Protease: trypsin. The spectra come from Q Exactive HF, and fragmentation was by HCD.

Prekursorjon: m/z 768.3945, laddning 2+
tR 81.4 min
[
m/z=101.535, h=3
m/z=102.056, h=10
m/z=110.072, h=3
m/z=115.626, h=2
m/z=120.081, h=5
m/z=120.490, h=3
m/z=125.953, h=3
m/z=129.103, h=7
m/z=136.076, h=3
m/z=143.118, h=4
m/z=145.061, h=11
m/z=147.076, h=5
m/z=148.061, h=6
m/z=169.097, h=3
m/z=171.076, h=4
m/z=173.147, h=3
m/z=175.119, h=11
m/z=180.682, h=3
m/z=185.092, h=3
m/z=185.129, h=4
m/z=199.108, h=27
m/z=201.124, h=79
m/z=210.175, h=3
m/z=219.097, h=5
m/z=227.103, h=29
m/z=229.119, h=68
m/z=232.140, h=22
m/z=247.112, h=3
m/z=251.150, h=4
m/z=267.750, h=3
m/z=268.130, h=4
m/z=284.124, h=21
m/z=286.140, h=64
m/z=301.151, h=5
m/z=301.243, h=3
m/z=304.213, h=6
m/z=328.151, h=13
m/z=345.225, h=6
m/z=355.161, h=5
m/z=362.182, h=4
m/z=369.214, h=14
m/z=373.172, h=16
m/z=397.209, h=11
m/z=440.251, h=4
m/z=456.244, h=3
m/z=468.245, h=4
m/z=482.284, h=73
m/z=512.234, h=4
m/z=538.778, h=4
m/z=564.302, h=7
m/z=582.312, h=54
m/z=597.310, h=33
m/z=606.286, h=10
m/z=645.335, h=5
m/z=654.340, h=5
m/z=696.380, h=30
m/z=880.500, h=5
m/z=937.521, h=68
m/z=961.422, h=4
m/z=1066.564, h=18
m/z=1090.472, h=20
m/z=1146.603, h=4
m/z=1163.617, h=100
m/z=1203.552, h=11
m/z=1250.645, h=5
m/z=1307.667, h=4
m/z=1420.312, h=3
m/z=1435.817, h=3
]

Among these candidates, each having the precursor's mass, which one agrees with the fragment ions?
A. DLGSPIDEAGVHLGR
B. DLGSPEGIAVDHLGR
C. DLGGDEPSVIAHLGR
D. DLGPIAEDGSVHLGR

B, i.e. DLGSPEGIAVDHLGR.

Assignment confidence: firm
Interpreted peaks: 102.056 is imm. E, 110.072 is imm. H, 145.061 is int GS, 175.119 is y1+, 185.092 is int SP, 185.129 is int IA, 199.108 is int PE-CO, 201.124 is a2+, 227.103 is int PE, 229.119 is b2+, 232.140 is y2+, 251.150 is int HL, 268.130 is b3-H2O+, 284.124 is int PEG, 286.140 is b3+, 345.225 is y3+, 355.161 is b4-H2O+, 373.172 is b4+, 397.209 is int PEGI, 468.245 is int PEGIA, 482.284 is y4+, 582.312 is y11++, 597.310 is y5+, 645.335 is y13-H2O++, 654.340 is y13++, 696.380 is y6+, 880.500 is y8+, 937.521 is y9+, 1066.564 is y10+, 1163.617 is y11+, 1250.645 is y12+, 1307.667 is y13+